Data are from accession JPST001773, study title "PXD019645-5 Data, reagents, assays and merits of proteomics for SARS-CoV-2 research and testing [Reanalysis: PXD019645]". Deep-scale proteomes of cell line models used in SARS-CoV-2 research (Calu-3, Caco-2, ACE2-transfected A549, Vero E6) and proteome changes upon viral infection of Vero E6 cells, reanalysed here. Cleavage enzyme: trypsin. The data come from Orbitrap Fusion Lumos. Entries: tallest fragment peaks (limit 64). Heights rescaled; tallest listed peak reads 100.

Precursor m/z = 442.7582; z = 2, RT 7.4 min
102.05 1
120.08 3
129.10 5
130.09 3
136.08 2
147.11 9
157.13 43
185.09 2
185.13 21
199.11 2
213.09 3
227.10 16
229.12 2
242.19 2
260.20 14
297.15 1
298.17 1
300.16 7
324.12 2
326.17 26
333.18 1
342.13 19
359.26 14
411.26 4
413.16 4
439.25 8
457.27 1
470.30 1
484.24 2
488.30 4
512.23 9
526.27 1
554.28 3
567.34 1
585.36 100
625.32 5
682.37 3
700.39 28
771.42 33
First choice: LADPEVLK (very high)
Calculated monoisotopic mass: 883.5015 Da | Precursor mass error: +0.4 ppm | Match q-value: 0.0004 | Measured neutral mass: 883.502 Da | Stretches of unproven order: none
Peak identities: imm. E 102.05 | y1-H2O 129.10 | y1-NH3 130.09 | y1 147.11 | a2 157.13 | internal DP-CO 185.09 | b2 185.13 | internal PE-CO 199.11 | internal DP 213.09 | internal PE 227.10 | internal EV 229.12 | y2-H2O 242.19 | y2 260.20 | b3 300.16 | internal PEV 326.17 | internal DPE 342.13 | y3 359.26 | internal PEVL 439.25 | y4-H2O 470.30 | y4 488.30 | y5 585.36 | b6 625.32 | y6-H2O 682.37 | y6 700.39 | y7 771.42